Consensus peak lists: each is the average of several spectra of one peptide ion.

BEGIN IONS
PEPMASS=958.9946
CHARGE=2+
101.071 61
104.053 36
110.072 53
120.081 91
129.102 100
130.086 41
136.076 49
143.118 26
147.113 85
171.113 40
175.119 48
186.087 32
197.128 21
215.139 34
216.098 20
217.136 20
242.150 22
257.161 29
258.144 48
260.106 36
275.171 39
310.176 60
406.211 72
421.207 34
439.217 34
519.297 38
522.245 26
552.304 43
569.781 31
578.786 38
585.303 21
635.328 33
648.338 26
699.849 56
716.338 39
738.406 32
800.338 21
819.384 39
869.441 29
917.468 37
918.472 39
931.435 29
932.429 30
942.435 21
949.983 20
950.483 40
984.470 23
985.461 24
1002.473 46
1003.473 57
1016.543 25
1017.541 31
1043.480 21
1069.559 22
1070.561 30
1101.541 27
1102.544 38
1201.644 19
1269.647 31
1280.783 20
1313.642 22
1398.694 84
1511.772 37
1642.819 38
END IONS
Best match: IERGEMPETLLEIMQK
Probability correct: 0.99
Molecular formula: C82H141N21O27S2
Theoretical neutral mass: 1915.9747 Da
Matched intensity: 50%
Protein: Universal stress protein D (uspD, P0AAB8)
Protein positions: 86-101
Marked peaks: 101.071 = Q immonium, 104.053 = M immonium, 129.102 = y1-H2O, 130.086 = y1-NH3, 147.113 = y1, 215.139 = a2, 257.161 = y2-H2O, 258.144 = y2-NH3, 260.106 = internal MQ, 275.171 = y2, 406.211 = y3, 519.297 = y4, 522.245 = b9^2+, 569.781 = b10-H2O^2+, 578.786 = b10^2+, 585.303 = b5, 635.328 = b11^2+, 648.338 = y5, 699.849 = b12^2+, 716.338 = b6, 942.435 = b8, 949.983 = p-H2O^2+, 950.483 = p-NH3^2+, 1043.480 = b9, 1201.644 = y10, 1269.647 = b11, 1398.694 = b12, 1511.772 = b13, 1642.819 = b14

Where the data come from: Species: Escherichia coli. Ions fragmented via HCD.